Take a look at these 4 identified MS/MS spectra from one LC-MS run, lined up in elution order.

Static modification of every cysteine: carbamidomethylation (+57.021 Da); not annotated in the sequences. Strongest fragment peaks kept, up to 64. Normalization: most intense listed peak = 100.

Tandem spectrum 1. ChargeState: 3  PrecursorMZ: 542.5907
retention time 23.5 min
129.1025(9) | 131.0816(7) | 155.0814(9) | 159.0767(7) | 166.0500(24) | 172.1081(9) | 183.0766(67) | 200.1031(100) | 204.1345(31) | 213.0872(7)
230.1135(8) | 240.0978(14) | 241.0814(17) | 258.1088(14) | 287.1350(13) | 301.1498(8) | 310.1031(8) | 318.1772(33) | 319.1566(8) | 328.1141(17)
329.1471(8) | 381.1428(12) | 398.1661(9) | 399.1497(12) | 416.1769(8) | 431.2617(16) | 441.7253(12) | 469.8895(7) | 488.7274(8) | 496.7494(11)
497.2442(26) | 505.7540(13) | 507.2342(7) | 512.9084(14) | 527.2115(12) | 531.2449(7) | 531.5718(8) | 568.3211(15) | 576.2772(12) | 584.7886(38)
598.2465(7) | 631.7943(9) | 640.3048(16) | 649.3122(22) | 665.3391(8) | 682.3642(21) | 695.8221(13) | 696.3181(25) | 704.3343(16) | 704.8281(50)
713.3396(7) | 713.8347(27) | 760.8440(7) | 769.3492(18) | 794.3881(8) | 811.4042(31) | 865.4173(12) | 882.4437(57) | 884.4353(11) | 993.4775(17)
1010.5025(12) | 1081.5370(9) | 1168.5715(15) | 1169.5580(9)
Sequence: AQQ[Deamidated]ESAQAENHLNGK
ID confidence: 0.95
Close rivals: none
Intensity explained: 72%
Bond coverage: 12 of 14
Protein match: Intraflagellar transport protein 43 homolog (IFT43, Q96FT9)
Measured neutral mass: 1624.750 Da
Stretches of unproven order: A1-Q2, G14-K15
Assignments: 129.10 (y_1-H2O), 131.08 (internal SA-CO), 159.08 (internal SA), 172.11 (a_2), 183.08 (b_2-NH3), 200.10 (b_2), 204.13 (y_2), 230.11 (internal QQ[Deamidated]-CO), 258.11 (internal QQ[Deamidated]), 287.14 (internal SAQ), 301.15 (a_3), 318.18 (y_3), 329.15 (b_3), 416.18 (internal ESAQ), 431.26 (y_4), 441.73 (y_8^2+), 496.75 (y_9-H2O^2+), 497.24 (y_9-NH3^2+), 505.75 (y_9^2+), 527.21 (b_5-H2O), 568.32 (y_5), 576.28 (y_11-NH3^2+), 584.79 (y_11^2+), 640.30 (y_12-H2O^2+), 649.31 (y_12^2+), 665.34 (y_6-NH3), 682.36 (y_6), 704.83 (y_13-H2O^2+), 713.83 (y_13^2+), 769.35 (y_14-NH3^2+), 811.40 (y_7), 865.42 (y_8-NH3), 882.44 (y_8), 993.48 (y_9-NH3), 1010.50 (y_9), 1081.54 (y_10), 1168.57 (y_11)

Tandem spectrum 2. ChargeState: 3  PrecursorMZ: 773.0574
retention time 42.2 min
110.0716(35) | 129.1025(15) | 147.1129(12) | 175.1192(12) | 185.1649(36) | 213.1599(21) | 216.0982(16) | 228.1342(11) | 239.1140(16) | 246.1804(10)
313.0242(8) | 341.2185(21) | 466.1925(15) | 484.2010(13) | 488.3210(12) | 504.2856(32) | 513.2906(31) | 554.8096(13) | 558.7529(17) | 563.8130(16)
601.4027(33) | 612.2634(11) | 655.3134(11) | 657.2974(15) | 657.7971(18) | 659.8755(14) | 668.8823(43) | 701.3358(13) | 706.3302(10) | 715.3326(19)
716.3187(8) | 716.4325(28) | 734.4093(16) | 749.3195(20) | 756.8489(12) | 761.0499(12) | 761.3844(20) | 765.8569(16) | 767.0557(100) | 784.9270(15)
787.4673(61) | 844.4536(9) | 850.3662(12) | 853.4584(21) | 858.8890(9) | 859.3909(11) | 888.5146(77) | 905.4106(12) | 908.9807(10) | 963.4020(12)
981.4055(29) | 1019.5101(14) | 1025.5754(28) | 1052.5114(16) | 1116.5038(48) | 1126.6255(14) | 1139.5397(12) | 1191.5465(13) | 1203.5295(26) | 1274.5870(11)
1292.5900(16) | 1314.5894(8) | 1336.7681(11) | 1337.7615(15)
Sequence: [Gln->pyro-Glu]-QDKEQHTMPLTHTADITVLR
ID confidence: 0.99
Close rivals: none
Intensity explained: 73%
Bond coverage: 13 of 19
Protein match: Intraflagellar transport protein 140 homolog (IFT140, Q96RY7)
Measured neutral mass: 2316.150 Da
Stretches of unproven order: Q1-E4, P9-L10, T17-L19
Assignments: 110.07 (H immonium), 175.12 (y_1), 185.16 (internal VL-CO), 213.16 (internal VL), 239.11 (internal HT), 466.19 (b_4-H2O), 484.20 (b_4), 488.32 (y_4), 504.29 (y_9-H2O^2+), 513.29 (y_9^2+), 554.81 (y_10-H2O^2+), 563.81 (y_10^2+), 601.40 (y_5), 612.26 (b_5), 659.88 (y_12-H2O^2+), 668.88 (y_12^2+), 706.33 (b_12-H2O^2+), 715.33 (b_12^2+), 716.43 (y_6), 734.41 (y_13^2+), 749.32 (b_6), 756.85 (b_13-H2O^2+), 765.86 (b_13^2+), 767.06 (precursor-H2O^3+), 784.93 (y_14^2+), 787.47 (y_7), 844.45 (y_15-H2O^2+), 850.37 (b_7), 853.46 (y_15^2+), 858.89 (b_15^2+), 859.39 (b_15^2+ 13C), 888.51 (y_8), 908.98 (y_16-NH3^2+), 963.40 (b_8-H2O), 981.41 (b_8), 1025.58 (y_9), 1126.63 (y_10), 1191.55 (b_10), 1274.59 (b_11-H2O), 1292.59 (b_11), 1336.77 (y_12), 1337.76 (y_12 13C)

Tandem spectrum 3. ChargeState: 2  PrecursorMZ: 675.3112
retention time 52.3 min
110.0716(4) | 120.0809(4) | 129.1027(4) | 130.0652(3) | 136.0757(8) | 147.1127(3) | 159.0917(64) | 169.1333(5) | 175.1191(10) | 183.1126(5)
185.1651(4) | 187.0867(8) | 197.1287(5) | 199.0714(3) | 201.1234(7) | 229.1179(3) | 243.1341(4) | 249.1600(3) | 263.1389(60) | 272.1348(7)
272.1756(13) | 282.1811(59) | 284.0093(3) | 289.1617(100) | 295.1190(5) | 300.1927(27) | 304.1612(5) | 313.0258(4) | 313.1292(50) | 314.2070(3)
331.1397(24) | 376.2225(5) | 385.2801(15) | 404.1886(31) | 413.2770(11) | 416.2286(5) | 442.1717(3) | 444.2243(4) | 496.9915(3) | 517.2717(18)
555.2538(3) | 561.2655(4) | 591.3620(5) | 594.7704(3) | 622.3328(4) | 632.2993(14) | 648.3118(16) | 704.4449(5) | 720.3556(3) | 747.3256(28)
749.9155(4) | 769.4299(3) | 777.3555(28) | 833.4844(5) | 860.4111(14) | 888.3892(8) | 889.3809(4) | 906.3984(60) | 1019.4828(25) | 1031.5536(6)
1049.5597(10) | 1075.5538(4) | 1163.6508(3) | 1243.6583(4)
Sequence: GSWIEEMIN[Deamidated]NR
ID confidence: 0.99
Close rivals: none
Intensity explained: 54%
Bond coverage: 8 of 10
Protein match: WD repeat-containing protein 35 (WDR35, Q9P2L0)
Measured neutral mass: 1348.608 Da
Stretches of unproven order: G1-W3
Assignments: 159.09 (W immonium), 175.12 (y_1), 201.12 (internal IN[Deamidated]-CO), 229.12 (internal IN[Deamidated]), 243.13 (internal IE), 272.13 (y_2-NH3), 289.16 (y_2), 313.13 (b_3-H2O), 331.14 (b_3), 404.19 (y_3), 416.23 (a_4), 444.22 (b_4), 517.27 (y_4), 555.25 (b_5-H2O), 594.77 (y_9-NH3^2+), 648.31 (y_5), 777.36 (y_6), 888.39 (y_7-H2O), 906.40 (y_7), 1019.48 (y_8)
Probably mixed in: VQLHLIESEILDAQEER [z=3] - 304.16 (y_2), 561.27 (y_4), 591.36 (b_5), 632.30 (y_5), 704.44 (b_6), 747.33 (y_6), 833.48 (b_7), 860.41 (y_7), 1049.56 (b_9)

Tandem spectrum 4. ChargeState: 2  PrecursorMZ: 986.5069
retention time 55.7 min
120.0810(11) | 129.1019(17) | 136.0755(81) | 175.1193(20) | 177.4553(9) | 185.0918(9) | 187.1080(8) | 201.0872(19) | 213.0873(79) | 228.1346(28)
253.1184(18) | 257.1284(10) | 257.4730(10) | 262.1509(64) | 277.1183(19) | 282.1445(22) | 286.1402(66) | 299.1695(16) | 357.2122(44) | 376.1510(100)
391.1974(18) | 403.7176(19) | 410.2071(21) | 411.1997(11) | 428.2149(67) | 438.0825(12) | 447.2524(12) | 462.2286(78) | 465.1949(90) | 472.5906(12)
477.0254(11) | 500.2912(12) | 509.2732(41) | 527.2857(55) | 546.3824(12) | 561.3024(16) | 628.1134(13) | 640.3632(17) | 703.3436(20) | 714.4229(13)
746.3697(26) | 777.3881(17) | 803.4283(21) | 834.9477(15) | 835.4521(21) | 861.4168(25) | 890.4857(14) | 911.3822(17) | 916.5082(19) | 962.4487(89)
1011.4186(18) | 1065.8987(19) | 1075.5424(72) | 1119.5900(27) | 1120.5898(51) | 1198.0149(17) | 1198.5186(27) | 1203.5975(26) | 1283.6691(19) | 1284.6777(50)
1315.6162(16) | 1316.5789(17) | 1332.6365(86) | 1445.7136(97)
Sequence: EAVQVLEQLTN[Deamidated]NAVAESR
ID confidence: 0.90
Close rivals: EAVQVLEQLTNN[Deamidated]AVAESR [0.05]
Intensity explained: 46%
Bond coverage: 14 of 17
Protein match: Intraflagellar transport protein 122 homolog (IFT122, Q9HBG6)
Measured neutral mass: 1970.999 Da
Stretches of unproven order: E1-A2, V3-Q4, N12-A13
Assignments (best match): 175.12 (y_1), 201.09 (b_2), 228.13 (internal VQ), 262.15 (y_2), 282.14 (b_3-H2O), 299.17 (internal AVQ), 391.20 (y_3), 410.21 (b_4-H2O), 428.21 (b_4), 462.23 (y_4), 509.27 (b_5-H2O), 527.29 (b_5), 561.30 (y_5), 640.36 (b_6), 746.37 (y_7), 861.42 (y_8), 962.45 (y_9), 1075.54 (y_10), 1203.60 (y_11), 1315.62 (y_12-NH3), 1332.64 (y_12), 1445.71 (y_13)

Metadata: The biological source of the sample is Homo sapiens. The proteins were cleaved with trypsin. Fragmentation by HCD.